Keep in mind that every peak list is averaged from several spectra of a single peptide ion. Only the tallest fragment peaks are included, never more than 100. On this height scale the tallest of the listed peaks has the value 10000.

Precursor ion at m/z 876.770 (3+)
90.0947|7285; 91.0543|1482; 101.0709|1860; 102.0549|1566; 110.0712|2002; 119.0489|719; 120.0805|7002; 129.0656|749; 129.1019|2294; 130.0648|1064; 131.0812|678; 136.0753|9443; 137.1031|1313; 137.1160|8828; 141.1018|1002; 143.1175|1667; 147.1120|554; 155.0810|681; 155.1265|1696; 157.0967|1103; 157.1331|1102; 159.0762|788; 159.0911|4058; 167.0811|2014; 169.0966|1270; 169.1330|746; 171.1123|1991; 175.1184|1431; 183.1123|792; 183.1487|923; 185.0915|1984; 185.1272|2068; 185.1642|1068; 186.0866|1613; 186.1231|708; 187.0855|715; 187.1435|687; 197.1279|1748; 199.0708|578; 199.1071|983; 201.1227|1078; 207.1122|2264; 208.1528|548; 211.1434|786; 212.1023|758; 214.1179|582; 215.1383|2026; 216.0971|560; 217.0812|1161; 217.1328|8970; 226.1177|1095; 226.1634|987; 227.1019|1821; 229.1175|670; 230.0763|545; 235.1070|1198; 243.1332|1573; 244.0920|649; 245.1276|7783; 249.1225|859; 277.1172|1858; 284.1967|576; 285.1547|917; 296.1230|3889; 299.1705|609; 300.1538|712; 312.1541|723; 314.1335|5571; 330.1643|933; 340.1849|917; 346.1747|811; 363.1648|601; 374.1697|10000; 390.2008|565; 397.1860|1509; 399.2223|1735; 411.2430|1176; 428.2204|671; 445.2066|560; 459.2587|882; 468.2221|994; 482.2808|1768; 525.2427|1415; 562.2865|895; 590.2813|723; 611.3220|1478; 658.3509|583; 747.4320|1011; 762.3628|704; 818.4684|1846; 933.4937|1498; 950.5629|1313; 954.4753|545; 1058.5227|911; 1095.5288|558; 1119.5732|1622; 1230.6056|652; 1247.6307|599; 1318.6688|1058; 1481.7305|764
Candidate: YAPFEIPSEIYAQWDAK[Label:13C(6)15N(2)]EAGQAK[Label:13C(6)15N(2)] [very high]
Modifications: a heavy SILAC label on K17 and a heavy SILAC label on K23 | Chemical formula: C109[13C]12H174N24[15N]4O37 | Matched intensity: 45% | Backbone bonds with an ion: 14 of 22 | Species: Escherichia coli | Residues whose order the peaks leave open: Y1-A2, P3-I6, P7-I10, G20-Q21
Annotation:
155.1265	y1 +K[Label:13C(6)15N(2)]
226.1634	y2 +A
411.2430	y4 +GQ
482.2808	y5 +A
611.3220	y6 +E
747.4320	y7 +K[Label:13C(6)15N(2)]
818.4684	y8 +A
933.4937	y9 +D
1119.5732	y10 +W
1247.6307	y11 +Q
1318.6688	y12 +A
1481.7305	y13 +Y
954.4753	y17^2
235.1070	b2 +YA
137.1160	y1-18
208.1528	y2-18
1230.6056	y11-17
207.1122	a2
296.1230	int. PSE-18
312.1541	int. SEI-18
314.1335	int. PSE
330.1643	int. SEI
340.1849	int. EIP
363.1648	int. YAQ
374.1697	int. PFE
390.2008	int. FEI
445.2066	int. APFE
590.2813	int. PSEIY
101.0709	Imm-Q
102.0549	Imm-E
120.0805	Imm-F
136.0753	Imm-Y
159.0911	Imm-W

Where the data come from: The sample was sourced from Escherichia coli. Peptides were fragmented with HCD.